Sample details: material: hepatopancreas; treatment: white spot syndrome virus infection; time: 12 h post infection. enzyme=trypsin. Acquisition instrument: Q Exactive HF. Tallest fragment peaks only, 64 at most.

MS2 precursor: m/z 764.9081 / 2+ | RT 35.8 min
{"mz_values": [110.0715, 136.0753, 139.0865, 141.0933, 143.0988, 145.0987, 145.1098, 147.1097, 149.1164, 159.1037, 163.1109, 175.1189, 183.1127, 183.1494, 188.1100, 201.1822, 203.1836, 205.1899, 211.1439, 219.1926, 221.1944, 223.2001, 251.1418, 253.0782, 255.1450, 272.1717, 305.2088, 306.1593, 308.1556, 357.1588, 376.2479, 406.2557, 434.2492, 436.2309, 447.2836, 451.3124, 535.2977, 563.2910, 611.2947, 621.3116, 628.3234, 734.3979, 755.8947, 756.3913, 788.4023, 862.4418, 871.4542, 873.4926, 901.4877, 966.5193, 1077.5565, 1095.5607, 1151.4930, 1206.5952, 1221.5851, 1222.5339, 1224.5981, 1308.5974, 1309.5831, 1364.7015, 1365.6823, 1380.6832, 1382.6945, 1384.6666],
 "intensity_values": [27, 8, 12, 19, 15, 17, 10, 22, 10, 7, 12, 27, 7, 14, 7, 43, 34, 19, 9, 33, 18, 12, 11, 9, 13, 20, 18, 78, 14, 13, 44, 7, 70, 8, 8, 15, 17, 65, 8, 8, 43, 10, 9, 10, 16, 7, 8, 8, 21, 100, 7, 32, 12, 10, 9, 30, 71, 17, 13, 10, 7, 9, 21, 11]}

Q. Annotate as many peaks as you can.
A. 175.1189 -> y1 +R; 272.1717 -> y2 +P; 628.3234 -> y5 +PC(cam)V; 966.5193 -> y8 +PQL; 1095.5607 -> y9 +E; 788.4023 -> b4; 901.4877 -> b5 +L; 255.1450 -> y2-NH3; 611.2947 -> y5-NH3; 1077.5565 -> y9-H2O; 406.2557 -> a1; 535.2977 -> a2; 873.4926 -> a5; 756.3913 -> precursor-NH3 2+; 357.1588 -> int PC(cam)V

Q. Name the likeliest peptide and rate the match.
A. (itraq8)-EEPQLPC(cam)VPR
Confidence: secure
Other possibilities: n/a

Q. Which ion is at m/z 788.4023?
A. The identity of the m/z 788.4023 peak is b4: the first 4 residues (EEPQ), charge 1+.